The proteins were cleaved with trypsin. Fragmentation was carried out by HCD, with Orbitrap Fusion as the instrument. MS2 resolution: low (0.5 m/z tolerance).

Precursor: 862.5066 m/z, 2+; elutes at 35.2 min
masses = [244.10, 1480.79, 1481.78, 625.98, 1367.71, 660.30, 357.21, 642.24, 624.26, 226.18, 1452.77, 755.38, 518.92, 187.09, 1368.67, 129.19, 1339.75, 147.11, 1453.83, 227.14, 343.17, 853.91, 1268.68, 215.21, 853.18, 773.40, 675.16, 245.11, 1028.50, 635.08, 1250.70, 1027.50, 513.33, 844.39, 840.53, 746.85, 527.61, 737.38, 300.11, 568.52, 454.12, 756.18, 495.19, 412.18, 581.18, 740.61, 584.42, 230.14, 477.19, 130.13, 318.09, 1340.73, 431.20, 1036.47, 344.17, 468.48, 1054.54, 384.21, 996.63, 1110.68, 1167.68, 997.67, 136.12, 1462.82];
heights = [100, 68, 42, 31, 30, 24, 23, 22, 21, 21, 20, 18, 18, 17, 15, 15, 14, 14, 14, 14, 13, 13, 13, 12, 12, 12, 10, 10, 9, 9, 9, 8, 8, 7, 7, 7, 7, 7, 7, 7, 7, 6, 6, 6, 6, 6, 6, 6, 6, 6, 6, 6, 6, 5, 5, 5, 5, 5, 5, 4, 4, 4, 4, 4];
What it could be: {"TLPLRTTVNNGTVLPK": 0.99}
Chemical formula: C76H134N22O23; Precursor mass error: -0.3 ppm; Share of listed intensity explained: 56%; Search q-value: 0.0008; Organism: Mus musculus; Cleavage: one end was not made by the enzyme
Matched peaks: 147.11 y1; 244.10 y2; 357.21 y3; 215.21 b2; 996.63 b9; 1110.68 b10; 1167.68 b11; 584.42 b11(2+); 1268.68 b12; 635.08 b12(2+); 1367.71 b13; 1480.79 b14; 226.18 y2-H2O; 1250.70 b12-H2O; 625.98 b12-H2O(2+); 1462.82 b14-H2O; 187.09 a2; 1339.75 a13; 1452.77 a14; 755.38 y14(2+) or a7; 1368.67 b13+i; 1481.78 b14+i